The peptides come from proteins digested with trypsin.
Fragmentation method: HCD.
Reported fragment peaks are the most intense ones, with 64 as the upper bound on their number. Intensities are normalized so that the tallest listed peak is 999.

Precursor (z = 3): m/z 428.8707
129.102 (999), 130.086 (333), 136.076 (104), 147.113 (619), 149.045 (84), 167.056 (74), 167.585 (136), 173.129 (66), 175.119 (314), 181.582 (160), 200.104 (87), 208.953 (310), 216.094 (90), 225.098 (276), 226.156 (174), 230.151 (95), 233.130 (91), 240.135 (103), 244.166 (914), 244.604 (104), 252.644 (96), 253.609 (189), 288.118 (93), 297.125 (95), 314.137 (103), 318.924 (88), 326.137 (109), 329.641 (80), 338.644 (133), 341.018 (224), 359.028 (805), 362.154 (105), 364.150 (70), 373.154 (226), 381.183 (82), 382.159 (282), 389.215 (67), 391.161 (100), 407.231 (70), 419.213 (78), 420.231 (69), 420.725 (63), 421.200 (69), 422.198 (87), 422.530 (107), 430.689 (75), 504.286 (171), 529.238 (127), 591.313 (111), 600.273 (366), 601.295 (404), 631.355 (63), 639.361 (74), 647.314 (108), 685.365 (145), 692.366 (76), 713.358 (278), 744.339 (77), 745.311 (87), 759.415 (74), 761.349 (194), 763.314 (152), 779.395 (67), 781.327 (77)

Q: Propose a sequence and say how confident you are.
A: HSHSGSTSPYPK, 99%

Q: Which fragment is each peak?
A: 129.102 is y1-H2O | 130.086 is y1-NH3 | 136.076 is imm Y | 147.113 is y1 | 181.582 is b3 2+ | 216.094 is b4-H2O 2+ | 225.098 is b2 | 226.156 is y2-H2O | 244.166 is y2 | 244.604 is b5-H2O 2+ | 252.644 is y4 2+ | 253.609 is b5 2+ | 288.118 is b6-H2O 2+ | 297.125 is b6 2+ | 338.644 is b7-H2O 2+ | 362.154 is b3 | 382.159 is b8-H2O 2+ | 391.161 is b8 2+ | 407.231 is y3 | 430.689 is b9-H2O 2+ | 504.286 is y4 | 591.313 is y5 | 692.366 is y6 | 763.314 is b8-H2O | 779.395 is y7 | 781.327 is b8

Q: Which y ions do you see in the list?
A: y1, y2, y3, y4, y5, y6 and y7.

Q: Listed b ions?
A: b2, b3, b5, b6 and b8.